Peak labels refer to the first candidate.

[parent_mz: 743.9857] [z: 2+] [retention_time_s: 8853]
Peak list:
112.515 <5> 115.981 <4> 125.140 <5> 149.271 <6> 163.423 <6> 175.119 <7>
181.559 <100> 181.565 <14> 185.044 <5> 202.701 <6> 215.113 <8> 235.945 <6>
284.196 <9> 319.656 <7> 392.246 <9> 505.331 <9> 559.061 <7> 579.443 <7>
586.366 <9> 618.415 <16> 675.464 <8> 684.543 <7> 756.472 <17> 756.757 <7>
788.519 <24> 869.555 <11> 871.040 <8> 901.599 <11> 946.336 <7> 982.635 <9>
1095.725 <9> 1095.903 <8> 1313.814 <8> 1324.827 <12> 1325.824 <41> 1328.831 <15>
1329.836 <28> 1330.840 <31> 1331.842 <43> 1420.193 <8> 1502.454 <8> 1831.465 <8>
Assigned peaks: 788.519 b5, 756.472 y8, 618.415 b3, 901.599 b6, 869.555 y9, 284.196 int LLG, 982.635 y10, 1095.725 y11, 505.331 b2, 586.366 y6, 392.246 b1, 215.113 y2-17, 175.119 y1
Best match: (+304.21)-SILLGLLLGAGR
Probability: 99%
Runners-up: -
Modifications: a TMTpro tag on the N-terminus
Elemental formula: C62[13C]7H124N16[15N]2O17
Theoretical neutral mass: 1485.9567 Da
Organism: Homo sapiens
Neutral mass: 1485.957 Da
Stretches of unproven order: L7-G11

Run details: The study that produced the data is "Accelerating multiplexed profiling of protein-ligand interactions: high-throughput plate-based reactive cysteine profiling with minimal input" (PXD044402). The analysed material came from Homo sapiens. Experimental condition: strain: HEK293T; material: cell lysate; extract: DBIA-labelled cysteine peptides, streptavidin enrichment. The proteins had been digested by trypsin. Run on Orbitrap Eclipse, fragmented with HCD.